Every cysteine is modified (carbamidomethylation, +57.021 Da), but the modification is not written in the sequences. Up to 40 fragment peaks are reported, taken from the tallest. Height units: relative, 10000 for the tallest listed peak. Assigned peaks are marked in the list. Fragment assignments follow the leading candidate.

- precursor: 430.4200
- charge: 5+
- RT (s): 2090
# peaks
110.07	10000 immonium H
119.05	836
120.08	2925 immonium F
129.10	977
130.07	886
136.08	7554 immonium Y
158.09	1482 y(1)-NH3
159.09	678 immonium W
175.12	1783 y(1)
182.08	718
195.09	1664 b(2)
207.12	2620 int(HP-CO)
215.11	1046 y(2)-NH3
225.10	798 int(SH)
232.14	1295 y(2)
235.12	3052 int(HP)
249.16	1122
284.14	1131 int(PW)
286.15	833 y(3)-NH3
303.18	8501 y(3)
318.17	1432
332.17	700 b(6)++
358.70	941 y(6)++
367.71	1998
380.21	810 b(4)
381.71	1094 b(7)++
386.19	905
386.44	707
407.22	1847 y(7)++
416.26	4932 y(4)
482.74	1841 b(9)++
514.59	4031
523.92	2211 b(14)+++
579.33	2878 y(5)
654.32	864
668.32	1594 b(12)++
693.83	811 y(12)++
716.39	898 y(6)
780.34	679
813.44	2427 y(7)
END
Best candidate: HGGKPWVSDFSHPHYLAGR [90%]
Modified residues: none | Formula: C99H138N30O25 | Calculated monoisotopic mass: 2147.0449 Da | Share of listed intensity explained: 82% | Protein: Cytosolic non-specific dipeptidase (CNDP2, Q96KP4) | Protein positions: 380-398 | Protein's organism: Homo sapiens | Neutral mass: 2147.064 Da

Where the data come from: Source organism: Homo sapiens. Fragment ions were generated by HCD.